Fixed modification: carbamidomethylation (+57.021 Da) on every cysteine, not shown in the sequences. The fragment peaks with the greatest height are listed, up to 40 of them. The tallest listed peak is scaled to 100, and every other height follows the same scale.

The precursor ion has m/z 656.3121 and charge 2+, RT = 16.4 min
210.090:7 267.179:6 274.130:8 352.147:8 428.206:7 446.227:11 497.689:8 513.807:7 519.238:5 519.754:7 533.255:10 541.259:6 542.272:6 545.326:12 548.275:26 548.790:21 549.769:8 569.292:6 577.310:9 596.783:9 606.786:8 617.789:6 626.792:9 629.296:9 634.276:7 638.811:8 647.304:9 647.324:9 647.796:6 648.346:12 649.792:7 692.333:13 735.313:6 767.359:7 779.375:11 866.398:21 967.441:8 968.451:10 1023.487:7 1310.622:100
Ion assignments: 577.310 is y5 | 692.333 is y6 | 779.375 is y7 | 866.398 is y8 | 967.441 is y9 | 548.275 is y10 2+ | 446.227 is b4 | 533.255 is b5 | 735.313 is b7 | 596.783 is y11-H2O 2+ | 428.206 is b4-H2O | 647.304 is p-H2O 2+ | 647.796 is p-NH3 2+
Peptide: TDKTSSDGFTPR - 0.99
Molecular formula: C54H86N16O22; Monoisotopic mass: 1310.6103 Da; Bond coverage: 6 of 11; From protein: TonB-dependent receptor (CCNA_03574, A0A0H3CDQ6); Location: 501-512; Species: Caulobacter vibrioides; Measured neutral mass: 1310.610 Da; Order taken from the database: T1-D2, G8-R12

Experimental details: The sample was prepared from Caulobacter vibrioides NA1000. Recorded for this sample: strain: NA1000; material: whole cells. Proteins were digested with trypsin. Mass spectrometer used: timsTOF Pro.